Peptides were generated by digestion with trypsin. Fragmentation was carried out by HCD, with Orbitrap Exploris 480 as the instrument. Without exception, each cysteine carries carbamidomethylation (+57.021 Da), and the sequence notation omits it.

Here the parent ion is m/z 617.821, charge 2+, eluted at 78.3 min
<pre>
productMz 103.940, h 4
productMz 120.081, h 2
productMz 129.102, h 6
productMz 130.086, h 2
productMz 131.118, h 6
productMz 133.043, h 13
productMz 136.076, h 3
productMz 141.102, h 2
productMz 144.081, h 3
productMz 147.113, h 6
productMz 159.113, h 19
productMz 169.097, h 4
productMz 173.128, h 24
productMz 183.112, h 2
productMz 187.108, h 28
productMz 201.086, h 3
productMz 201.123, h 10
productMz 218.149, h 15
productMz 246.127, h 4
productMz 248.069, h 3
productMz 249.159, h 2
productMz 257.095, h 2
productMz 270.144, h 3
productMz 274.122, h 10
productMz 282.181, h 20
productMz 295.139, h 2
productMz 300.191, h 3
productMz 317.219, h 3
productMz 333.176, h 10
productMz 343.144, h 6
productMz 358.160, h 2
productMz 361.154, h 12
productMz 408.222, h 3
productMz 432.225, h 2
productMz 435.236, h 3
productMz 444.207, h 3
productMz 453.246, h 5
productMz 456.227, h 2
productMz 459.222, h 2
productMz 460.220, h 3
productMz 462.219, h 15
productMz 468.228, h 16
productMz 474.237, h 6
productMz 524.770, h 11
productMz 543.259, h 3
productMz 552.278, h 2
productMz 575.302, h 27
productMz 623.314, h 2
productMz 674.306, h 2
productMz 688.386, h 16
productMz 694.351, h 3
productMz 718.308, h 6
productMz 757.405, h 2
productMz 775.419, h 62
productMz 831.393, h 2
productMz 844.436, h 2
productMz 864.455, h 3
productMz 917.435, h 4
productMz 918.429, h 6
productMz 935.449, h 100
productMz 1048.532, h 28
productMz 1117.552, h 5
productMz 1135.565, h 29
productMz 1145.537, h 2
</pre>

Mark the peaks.
147.113  y1
218.149  y2
333.176  y3
462.219  y4
575.302  y5
688.386  y6
775.419  y7
935.449  y8
468.228  y8++
1048.532  y9
524.770  y9++
1135.565  y10
187.108  b2
300.191  b3
460.220  b4
129.102  y1-H2O
130.086  y1-NH3
201.123  y2-NH3
444.207  y4-H2O
757.405  y7-H2O
917.435  y8-H2O
918.429  y8-NH3
459.222  y8-H2O++
1117.552  y10-H2O
169.097  b2-H2O
282.181  b3-H2O
159.113  a2
432.225  a4
246.127  IC-CO internal
248.069  CS internal
274.122  IC internal
343.144  SIC-H2O internal
358.160  IED internal
361.154  SIC internal
474.237  ICSI internal
133.043  imm(C(cam))

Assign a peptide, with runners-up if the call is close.
VSICSIIEDAK
Chance of being right: 99%

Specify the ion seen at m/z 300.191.
m/z 300.191 corresponds to b3, i.e. the first 3 residues (VSI), charge 1+.

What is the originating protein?
OmpA family protein (DW712_22640, A0A414KZZ4, Bacteroides intestinalis), residues 366 to 376 (not unique: other genes encoding it, 4).